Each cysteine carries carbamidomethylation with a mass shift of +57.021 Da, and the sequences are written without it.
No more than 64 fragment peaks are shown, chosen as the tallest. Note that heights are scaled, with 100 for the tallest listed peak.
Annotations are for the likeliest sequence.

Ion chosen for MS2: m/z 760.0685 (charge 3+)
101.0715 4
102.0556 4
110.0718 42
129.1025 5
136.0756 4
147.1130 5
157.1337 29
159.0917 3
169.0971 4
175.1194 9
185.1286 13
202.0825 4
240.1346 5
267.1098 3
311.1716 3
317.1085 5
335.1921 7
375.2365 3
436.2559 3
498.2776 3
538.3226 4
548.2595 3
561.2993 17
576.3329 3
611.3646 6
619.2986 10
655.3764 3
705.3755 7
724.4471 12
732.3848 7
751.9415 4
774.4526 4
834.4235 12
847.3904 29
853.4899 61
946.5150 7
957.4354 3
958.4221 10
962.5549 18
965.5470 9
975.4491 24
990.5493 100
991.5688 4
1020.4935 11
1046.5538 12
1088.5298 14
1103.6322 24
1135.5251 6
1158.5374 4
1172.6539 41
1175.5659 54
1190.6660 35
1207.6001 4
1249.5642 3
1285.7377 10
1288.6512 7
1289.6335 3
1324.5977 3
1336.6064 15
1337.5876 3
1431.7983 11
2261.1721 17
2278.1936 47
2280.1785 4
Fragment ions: y1 at 175.1194, y3 at 375.2365, y5 at 561.2993, y8 at 847.3904, y9 at 975.4491, y10 at 1088.5298, y11 at 1175.5659, y12 at 1288.6512, y15++ at 834.4235, b4 at 498.2776, b5 at 611.3646, b6 at 724.4471, b7 at 853.4899, b8 at 990.5493, b9 at 1103.6322, b10 at 1190.6660, b12 at 1431.7983, y9-H2O at 957.4354, y9-NH3 at 958.4221, y11-NH3 at 1158.5374, b10-H2O at 1172.6539, b11-H2O at 1285.7377, a8 at 962.5549, prec at 2278.1936, int. EH at 267.1098, Q immonium at 101.0715, E immonium at 102.0556, H immonium at 110.0718
Rank 1: RLNNILEHISIQGNDGETVR (99%)
PTMs: none
Calculated monoisotopic mass: 2277.1826 Da
Share of listed intensity explained: 72%
Bond coverage: 12 of 19
Precursor neutral mass: 2277.184 Da
Order taken from the database: R1-N4, G13-D15, G16-E17, T18-V19

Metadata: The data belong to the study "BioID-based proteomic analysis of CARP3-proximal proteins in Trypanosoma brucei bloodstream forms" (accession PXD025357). The sample was taken from Trypanosoma brucei. Sample conditions: material: cells; time: bloodstream form. enzyme=trypsin. For these measurements the instrument was Q Exactive. Fragments with a clear isotope pattern were recalculated as singly charged ions.